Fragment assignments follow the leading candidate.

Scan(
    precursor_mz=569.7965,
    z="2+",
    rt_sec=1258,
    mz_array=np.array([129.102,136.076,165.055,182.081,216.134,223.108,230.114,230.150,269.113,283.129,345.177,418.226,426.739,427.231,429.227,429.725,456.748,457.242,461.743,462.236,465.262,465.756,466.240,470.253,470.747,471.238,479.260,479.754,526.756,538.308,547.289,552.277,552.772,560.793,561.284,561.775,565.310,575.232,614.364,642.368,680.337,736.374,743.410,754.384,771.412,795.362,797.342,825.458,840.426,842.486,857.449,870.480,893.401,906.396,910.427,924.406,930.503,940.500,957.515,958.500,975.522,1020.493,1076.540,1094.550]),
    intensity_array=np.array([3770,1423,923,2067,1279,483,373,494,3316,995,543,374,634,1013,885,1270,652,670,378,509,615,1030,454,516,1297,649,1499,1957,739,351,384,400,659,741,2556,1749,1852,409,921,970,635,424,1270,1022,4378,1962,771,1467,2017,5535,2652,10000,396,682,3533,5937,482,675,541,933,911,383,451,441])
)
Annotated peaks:
136.076,imm(Y)
182.081,y1
269.113,y2
426.739,b7-H2O^2
427.231,b7-NH3^2
470.253,b8-H2O^2
470.747,b8-NH3^2
479.260,b8^2
560.793,prec-H2O^2
561.284,prec-NH3^2
642.368,b5
754.384,b6-NH3
771.412,b6
842.486,a7
870.480,b7
957.515,b8
Leading candidate: RKQTQEVSY (98%)
Modifications: none | Elemental formula: C48H79N15O17 | Error: +0.5 ppm | Share of listed intensity explained: 42% | Bond coverage: 4 of 8 | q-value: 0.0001 | Protein: Kinesin-like protein KIF14 (KIF14, Q15058) | Residues: 480-488 | Organism: Homo sapiens | Precursor neutral mass: 1137.578 Da | Residues the ladder does not order: R1-Q5

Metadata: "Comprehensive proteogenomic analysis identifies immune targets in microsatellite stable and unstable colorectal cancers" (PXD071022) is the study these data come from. Sample: Homo sapiens. The peptides went into the measurement without being digested by a protease. Measurements were performed with Orbitrap Ascend as the instrument.